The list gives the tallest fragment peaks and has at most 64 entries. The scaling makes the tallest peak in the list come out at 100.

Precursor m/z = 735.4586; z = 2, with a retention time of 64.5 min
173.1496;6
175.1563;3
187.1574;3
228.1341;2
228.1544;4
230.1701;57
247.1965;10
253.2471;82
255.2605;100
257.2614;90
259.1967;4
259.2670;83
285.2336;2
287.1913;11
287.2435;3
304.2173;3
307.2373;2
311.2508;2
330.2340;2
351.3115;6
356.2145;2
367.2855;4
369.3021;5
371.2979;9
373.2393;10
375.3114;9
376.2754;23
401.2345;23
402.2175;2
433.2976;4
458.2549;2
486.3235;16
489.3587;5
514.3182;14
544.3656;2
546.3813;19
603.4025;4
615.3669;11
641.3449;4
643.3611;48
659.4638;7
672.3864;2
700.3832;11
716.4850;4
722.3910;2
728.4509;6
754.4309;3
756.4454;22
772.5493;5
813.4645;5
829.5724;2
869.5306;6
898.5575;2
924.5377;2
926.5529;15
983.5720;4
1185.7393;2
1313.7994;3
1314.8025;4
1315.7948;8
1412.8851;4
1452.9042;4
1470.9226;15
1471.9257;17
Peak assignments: 376.2754 [y1] | 544.3656 [y3] | 700.3832 [b4] | 813.4645 [b5] | 926.5529 [b6] | 672.3864 [a4] | 898.5575 [a6] | 230.1701 [intact tag]
Sequences that fit:
1) [TMT6plex]-NINEILAPK[TMT6plex], probable
Calculated monoisotopic mass: 1468.9019 Da
Precursor mass error: +0.5 ppm
Backbone bonds with an ion: 4 of 8
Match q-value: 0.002
From protein: phosphopyruvate hydratase (KIW84_010695, A0A9D4YKS0)
Precursor neutral mass: 1468.903 Da
Order not fixed by the main ion series: N1-E4, A7-P8

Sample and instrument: The sample is from Lathyrus oleraceus subsp. oleraceus. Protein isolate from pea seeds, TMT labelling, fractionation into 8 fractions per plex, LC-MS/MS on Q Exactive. Conditions of this sample: material: seed protein isolate. The peptides come from proteins digested with trypsin. The instrument used was Q Exactive.